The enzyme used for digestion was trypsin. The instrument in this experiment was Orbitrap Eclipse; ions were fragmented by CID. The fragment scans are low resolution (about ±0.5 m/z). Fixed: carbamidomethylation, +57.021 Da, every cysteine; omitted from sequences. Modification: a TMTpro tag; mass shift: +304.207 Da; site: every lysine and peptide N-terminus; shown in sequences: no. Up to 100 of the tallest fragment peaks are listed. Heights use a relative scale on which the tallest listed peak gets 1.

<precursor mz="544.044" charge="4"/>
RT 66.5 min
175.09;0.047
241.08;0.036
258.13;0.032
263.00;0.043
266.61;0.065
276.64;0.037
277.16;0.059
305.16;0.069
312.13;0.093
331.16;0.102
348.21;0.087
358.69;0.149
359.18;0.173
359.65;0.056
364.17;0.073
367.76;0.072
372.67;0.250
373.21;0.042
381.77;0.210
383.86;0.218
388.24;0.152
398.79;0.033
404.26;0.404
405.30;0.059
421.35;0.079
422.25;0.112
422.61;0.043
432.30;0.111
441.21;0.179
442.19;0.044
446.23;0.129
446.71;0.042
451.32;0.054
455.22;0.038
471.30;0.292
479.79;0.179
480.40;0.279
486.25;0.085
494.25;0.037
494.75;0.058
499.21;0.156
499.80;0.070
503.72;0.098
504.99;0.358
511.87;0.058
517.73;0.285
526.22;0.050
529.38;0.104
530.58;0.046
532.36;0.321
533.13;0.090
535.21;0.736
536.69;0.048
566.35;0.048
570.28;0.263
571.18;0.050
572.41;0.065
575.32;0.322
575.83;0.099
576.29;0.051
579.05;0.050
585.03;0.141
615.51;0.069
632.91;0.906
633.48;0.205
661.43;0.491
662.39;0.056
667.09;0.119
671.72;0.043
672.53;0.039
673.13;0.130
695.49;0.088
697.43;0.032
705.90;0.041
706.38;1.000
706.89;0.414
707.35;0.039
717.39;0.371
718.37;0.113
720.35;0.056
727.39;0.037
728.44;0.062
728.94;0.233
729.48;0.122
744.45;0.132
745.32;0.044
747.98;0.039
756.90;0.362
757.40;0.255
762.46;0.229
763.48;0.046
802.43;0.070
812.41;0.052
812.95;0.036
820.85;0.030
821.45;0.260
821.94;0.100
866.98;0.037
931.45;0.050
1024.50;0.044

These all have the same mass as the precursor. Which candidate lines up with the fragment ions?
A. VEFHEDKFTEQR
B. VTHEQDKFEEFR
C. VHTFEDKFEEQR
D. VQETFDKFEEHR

Candidate D, VQETFDKFEEHR. b and y ions with a match: 6 for A, 9 for B, 6 for C and 25 for D.

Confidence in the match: 0.99
Annotated peaks:
175.09 → y1
312.13 → y2
441.21 → y3
570.28 → y4
717.39 → y5
359.18 → y5++
575.32 → y6++
632.91 → y7++
422.25 → y7+++
706.38 → y8++
471.30 → y8+++
756.90 → y9++
504.99 → y9+++
821.45 → y10++
404.26 → b1
532.36 → b2
661.43 → b3
762.46 → b4
1024.50 → b6
728.94 → b7++
802.43 → b8++
866.98 → b9++
744.45 → b4-H2O
405.30 → b1 isotope
442.19 → y3 isotope
571.18 → y4 isotope
662.39 → b3 isotope
718.37 → y5 isotope
745.32 → b4-H2O isotope
763.48 → b4 isotope